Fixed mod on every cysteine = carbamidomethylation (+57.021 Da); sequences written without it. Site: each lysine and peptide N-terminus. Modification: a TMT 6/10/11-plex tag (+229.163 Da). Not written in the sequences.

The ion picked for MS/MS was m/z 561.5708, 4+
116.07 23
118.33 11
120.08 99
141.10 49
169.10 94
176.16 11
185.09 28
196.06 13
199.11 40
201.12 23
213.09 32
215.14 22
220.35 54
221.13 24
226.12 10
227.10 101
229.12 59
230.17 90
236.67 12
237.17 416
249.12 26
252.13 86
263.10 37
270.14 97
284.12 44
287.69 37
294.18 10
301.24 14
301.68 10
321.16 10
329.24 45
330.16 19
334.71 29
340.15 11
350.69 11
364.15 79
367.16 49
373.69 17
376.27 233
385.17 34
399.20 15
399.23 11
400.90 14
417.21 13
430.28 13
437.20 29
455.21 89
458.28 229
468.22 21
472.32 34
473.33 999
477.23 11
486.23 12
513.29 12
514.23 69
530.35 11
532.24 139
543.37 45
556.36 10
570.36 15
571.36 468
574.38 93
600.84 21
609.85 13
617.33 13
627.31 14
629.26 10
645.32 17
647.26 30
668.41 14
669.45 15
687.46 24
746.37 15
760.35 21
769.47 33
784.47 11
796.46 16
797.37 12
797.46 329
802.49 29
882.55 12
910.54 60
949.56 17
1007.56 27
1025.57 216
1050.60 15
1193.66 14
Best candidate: VELPEIDPATFDLTPK
Estimated probability: 99%
Other candidates: none close
PTMs: only the fixed ones | Formula: C98[13C]8H169N19[15N]2O31 | Precursor mass error: +1.7 ppm | Backbone bonds with an ion: 14 of 15 | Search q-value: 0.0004
Fragment assignments: 376.27 -> y1+ | 473.33 -> y2+ | 237.17 -> y2++ | 574.38 -> y3+ | 287.69 -> y3++ | 687.46 -> y4+ | 802.49 -> y5+ | 949.56 -> y6+ | 1050.60 -> y7+ | 609.85 -> y9++ | 329.24 -> b1+ | 458.28 -> b2+ | 571.36 -> b3+ | 668.41 -> b4+ | 797.46 -> b5+ | 910.54 -> b6+ | 1025.57 -> b7+ | 1193.66 -> b9+ | 556.36 -> y3-H2O+ | 669.45 -> y4-H2O+ | 784.47 -> y5-H2O+ | 600.84 -> y9-H2O++ | 1007.56 -> b7-H2O+ | 301.24 -> a1+ | 430.28 -> a2+ | 543.37 -> a3+ | 769.47 -> a5+ | 882.55 -> a6+ | 141.10 -> int(PA-CO) | 169.10 -> int(PA) | 185.09 -> int(DP-CO) | 199.11 -> int(TP) | 201.12 -> int(ID-CO) | 213.09 -> int(DP) | 215.14 -> int(LT) | 221.13 -> int(TF-CO) | 227.10 -> int(PE) | 229.12 -> int(ID) | 249.12 -> int(TF) | 252.13 -> int(PAT-H2O) | 263.10 -> int(FD) | 270.14 -> int(PAT) | 284.12 -> int(DPA) | 330.16 -> int(DLT) | 364.15 -> int(TFD) | 385.17 -> int(DPAT) | 417.21 -> int(PATF) | 455.21 -> int(PEID) | 477.23 -> int(TFDL) | 532.24 -> int(PATFD) | 645.32 -> int(PATFDL) | 120.08 -> F immonium | 230.17 -> whole tag

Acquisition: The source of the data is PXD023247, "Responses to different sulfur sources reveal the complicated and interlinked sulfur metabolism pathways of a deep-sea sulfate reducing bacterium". Taxon: Oceanidesulfovibrio marinus. Recorded for this sample: run type: fraction series; strain: CS1; material: cells. Proteolytic enzyme: trypsin. Instrument used: Q Exactive Plus. Fragmentation used: HCD.